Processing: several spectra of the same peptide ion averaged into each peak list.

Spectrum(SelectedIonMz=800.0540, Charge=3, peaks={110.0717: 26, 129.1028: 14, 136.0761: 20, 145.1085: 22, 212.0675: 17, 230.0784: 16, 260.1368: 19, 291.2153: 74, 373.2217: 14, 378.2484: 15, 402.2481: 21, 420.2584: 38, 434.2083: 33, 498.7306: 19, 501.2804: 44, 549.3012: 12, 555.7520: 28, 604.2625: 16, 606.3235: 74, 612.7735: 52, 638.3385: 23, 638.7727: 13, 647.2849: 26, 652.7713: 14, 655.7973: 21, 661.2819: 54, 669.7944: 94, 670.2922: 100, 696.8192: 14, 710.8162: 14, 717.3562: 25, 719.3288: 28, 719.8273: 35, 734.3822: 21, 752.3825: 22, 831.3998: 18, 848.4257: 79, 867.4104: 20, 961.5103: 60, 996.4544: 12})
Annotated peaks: 291.2153 y1 | 420.2584 y2 | 549.3012 y3 | 606.3235 y4 | 734.3822 y5 | 848.4257 y6 | 961.5103 y7 | 260.1368 b1 | 373.2217 b2 | 501.2804 b3 | 638.3385 b4 | 752.3825 b5 | 867.4104 b6 | 434.2083 b6++ | 996.4544 b7 | 498.7306 b7++ | 555.7520 b8++ | 612.7735 b9++ | 669.7944 b10++ | 719.3288 b11++ | 402.2481 y2-H2O | 717.3562 y5-NH3 | 831.3998 y6-NH3 | 604.2625 b9-NH3++ | 661.2819 b10-NH3++ | 710.8162 b11-NH3++ | 230.0784 internal ND | 110.0717 imm H | 145.1085 whole tag | 670.2922 b10++ isotope | 719.8273 b11++ isotope
Assignment: (itraq4)-DIQHNDENNNVINQGEEK(itraq4)
P(correct): 0.99
Chemical formula: C92[13C]6H156N30[15N]2O38
Cleavages seen: 17 of 17
Order taken from the database: none

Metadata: The sample originates from Plasmodium falciparum. Precursors were fragmented using HCD.